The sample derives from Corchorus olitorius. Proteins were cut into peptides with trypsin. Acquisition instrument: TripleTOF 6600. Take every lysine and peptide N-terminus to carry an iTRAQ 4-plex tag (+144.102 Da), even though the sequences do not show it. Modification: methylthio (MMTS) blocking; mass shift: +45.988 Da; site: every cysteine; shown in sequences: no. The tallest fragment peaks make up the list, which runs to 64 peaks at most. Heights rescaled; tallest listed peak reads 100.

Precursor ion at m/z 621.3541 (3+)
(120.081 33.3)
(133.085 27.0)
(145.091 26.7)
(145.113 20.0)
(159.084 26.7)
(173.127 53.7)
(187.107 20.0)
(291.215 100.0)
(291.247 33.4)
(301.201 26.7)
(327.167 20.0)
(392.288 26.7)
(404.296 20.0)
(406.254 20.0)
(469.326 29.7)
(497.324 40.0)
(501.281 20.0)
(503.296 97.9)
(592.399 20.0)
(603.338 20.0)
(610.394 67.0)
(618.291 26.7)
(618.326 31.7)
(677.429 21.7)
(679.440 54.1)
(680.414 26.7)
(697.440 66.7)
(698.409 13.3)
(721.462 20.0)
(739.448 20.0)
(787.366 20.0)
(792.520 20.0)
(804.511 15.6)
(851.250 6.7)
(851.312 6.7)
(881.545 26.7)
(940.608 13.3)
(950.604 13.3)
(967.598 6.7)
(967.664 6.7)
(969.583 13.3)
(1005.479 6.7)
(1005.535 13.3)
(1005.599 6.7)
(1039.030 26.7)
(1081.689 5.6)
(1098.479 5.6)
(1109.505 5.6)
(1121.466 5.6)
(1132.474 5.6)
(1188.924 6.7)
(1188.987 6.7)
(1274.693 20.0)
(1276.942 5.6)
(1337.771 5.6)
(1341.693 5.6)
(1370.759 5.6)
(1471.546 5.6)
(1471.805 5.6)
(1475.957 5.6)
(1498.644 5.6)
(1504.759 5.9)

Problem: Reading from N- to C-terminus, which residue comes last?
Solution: K, that is, lysine.

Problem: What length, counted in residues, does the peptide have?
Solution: The peptide is 15 residues long.

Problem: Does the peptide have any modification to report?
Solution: None.

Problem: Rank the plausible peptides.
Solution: {"VGPVISLASIYDPDK": 0.99}

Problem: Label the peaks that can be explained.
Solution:
| m/z | ion |
|---|---|
| 291.215 | y1 |
| 503.296 | y3 |
| 697.440 | b6 |
| 679.440 | b6-H2O |
| 497.324 | b4 |
| 618.326 | y4 |
| 469.326 | a4 |
| 301.201 | b2 |
| 881.545 | b8 |
| 592.399 | b5-H2O |
| 792.520 | b7-H2O |
| 1081.689 | b10 |

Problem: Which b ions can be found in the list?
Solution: b2, b4, b6, b8 and b10.

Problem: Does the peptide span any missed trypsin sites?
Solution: Missed cleavages: none.